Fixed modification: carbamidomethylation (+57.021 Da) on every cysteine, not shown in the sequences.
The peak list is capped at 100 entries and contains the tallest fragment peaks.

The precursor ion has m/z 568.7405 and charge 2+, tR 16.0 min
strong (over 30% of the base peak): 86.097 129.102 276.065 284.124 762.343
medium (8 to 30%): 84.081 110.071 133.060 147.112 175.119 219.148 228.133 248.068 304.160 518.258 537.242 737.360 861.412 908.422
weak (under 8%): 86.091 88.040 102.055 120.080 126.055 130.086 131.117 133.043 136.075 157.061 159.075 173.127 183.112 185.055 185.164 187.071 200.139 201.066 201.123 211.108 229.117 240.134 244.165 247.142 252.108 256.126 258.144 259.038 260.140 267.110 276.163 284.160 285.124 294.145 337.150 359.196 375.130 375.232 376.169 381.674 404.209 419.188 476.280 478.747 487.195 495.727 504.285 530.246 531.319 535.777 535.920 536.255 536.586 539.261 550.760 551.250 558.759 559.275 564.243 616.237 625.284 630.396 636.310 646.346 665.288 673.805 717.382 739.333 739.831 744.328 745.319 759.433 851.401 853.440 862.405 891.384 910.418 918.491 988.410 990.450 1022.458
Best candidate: DCVPTCQEK
Probability: 0.99
PTMs: only the fixed ones
Chemical formula: C44H73N13O18S2
Theoretical neutral mass: 1135.4638 Da
Precursor mass error: +2.3 ppm
Backbone bonds with an ion: 6 of 8
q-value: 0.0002
Protein: Uncharacterized protein (A0A7M7GE11)
Position in protein: 76-84
Protein's organism: Nasonia vitripennis
Stretches of unproven order: D1-C2, Q7-E8
Fragment assignments: 84.081 imm K-NH3, 88.040 a_1, 102.055 imm E, 129.102 y_1-H2O, 130.086 y_1-NH3, 133.043 imm C(cam), 147.112 y_1, 248.068 a_2, 258.144 y_2-H2O, 276.065 b_2, 375.130 b_3, 381.674 y_6^2+, 404.209 y_3, 487.195 internal PTCQ, 564.243 y_4, 616.237 internal PTCQE, 665.288 y_5, 744.328 y_6-H2O, 745.319 y_6-NH3, 762.343 y_6, 861.412 y_7

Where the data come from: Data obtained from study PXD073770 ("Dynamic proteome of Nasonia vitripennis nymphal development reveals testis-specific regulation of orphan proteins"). Sample organism: Nasonia vitripennis. Proteins were digested with trypsin. The instrument used was Q Exactive HF.